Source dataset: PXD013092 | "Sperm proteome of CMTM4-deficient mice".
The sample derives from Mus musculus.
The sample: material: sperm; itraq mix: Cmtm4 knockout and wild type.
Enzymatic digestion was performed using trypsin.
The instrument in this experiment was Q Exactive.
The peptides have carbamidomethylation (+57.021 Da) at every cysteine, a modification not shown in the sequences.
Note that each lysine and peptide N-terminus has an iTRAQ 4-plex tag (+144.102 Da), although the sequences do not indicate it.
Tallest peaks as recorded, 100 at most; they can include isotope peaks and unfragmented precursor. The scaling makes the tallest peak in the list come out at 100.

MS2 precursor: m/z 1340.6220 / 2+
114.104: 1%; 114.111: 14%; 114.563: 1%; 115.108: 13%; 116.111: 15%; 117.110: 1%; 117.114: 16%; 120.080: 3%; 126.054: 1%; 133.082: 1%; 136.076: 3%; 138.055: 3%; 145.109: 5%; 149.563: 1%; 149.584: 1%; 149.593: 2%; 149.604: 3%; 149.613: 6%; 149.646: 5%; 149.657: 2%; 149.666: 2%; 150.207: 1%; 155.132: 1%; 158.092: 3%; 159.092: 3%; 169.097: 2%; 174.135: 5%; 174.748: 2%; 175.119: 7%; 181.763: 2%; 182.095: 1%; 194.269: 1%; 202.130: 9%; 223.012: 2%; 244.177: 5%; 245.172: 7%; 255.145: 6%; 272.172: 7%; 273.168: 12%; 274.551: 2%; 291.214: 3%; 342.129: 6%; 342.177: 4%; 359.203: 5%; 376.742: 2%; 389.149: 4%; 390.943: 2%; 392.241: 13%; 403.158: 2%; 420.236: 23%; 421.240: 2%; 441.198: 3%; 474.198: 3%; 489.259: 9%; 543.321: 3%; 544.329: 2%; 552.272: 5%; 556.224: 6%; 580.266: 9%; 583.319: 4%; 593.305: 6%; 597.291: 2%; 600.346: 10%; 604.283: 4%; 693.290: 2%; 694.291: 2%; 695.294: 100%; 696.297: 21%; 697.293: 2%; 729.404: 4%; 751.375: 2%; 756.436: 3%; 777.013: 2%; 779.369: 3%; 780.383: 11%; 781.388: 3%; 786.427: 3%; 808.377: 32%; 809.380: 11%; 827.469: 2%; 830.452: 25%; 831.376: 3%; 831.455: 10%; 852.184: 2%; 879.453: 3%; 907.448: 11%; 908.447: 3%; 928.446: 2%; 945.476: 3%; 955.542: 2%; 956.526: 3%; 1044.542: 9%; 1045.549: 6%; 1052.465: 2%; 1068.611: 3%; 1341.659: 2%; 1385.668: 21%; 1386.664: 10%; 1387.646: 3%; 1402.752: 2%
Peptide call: GAFCDLVWSDPEDVDTWAISPR
ID confidence: 99%
Elemental formula: C117[13C]3H174N29[15N]O38S
Theoretical neutral mass: 2679.2397 Da
Matched intensity: 78%
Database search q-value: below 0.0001
From protein: Serine/threonine-protein phosphatase 6 catalytic subunit (Ppp6c, Q9CQR6)
Position in protein: 189-210
Taxon: Mus musculus
Precursor neutral mass: 2679.229 Da
What each peak is: 114.10 is reporter, 114.11 is reporter, 115.11 is reporter, 116.11 is reporter, 117.11 is reporter, 117.11 is reporter, 120.08 is immonium F, 145.11 is cleaved tag, 158.09 is y1-NH3, 159.09 is immonium W, 174.14 is a1, 175.12 is y1, 202.13 is b1, 245.17 is a2, 255.15 is y2-NH3, 272.17 is y2, 273.17 is b2, 342.13 is int. DPE, 342.18 is y3-NH3, 359.20 is y3, 389.15 is int. CDL, 392.24 is a3, 403.16 is int. DTW, 420.24 is b3, 421.24 is b3 isotope, 441.20 is int. PEDV, 474.20 is int. DTWA, 543.32 is y5, 552.27 is a4, 556.22 is int. PEDVD, 580.27 is b4, 695.29 is b5, 696.30 is b5 isotope, 729.40 is y6, 780.38 is a6, 781.39 is a6 isotope, 808.38 is b6, 809.38 is b6 isotope, 830.45 is y7, 831.46 is y7 isotope, 879.45 is a7, 907.45 is b7, 908.45 is b7 isotope, 928.45 is y8-NH3, 945.48 is y8, 1044.54 is y9, 1045.55 is y9 isotope, 1385.67 is y12, 1386.66 is y12 isotope